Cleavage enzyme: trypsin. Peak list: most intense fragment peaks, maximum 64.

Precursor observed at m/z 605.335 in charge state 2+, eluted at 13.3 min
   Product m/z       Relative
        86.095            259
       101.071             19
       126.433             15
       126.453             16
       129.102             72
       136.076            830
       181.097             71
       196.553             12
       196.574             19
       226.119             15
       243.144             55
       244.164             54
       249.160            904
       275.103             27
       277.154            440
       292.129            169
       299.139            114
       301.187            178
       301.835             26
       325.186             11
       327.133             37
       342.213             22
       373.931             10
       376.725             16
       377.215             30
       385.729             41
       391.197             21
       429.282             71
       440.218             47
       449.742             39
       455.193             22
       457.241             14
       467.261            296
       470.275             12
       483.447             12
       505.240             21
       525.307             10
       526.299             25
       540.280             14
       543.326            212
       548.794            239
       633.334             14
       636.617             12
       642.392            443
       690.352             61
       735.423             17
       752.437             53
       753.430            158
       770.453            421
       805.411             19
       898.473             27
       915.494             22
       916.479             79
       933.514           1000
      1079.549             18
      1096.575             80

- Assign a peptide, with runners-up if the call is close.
  LYYQVNKGPK (0.99)

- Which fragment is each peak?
    86.095 L/I immonium
  101.071 Q immonium
  129.102 y1-H2O
  136.076 Y immonium
  243.144 NK internal
  244.164 y2
  249.160 a2
  277.154 b2
  292.129 YQ internal
  299.139 YY-CO internal
  301.187 y3
  327.133 YY internal
  342.213 VNK internal
  377.215 y7-NH3++
  385.729 y7++
  391.197 YQV internal
  429.282 y4
  440.218 b3
  455.193 YYQ internal
  467.261 y8++
  470.275 QVNK internal
  505.240 YQVN internal
  526.299 y5-NH3
  540.280 y9-NH3++
  543.326 y5
  548.794 y9++
  642.392 y6
  753.430 y7-NH3
  770.453 y7
  933.514 y8
  1079.549 y9-NH3
  1096.575 y9

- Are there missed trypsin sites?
  The count is 1, after K7.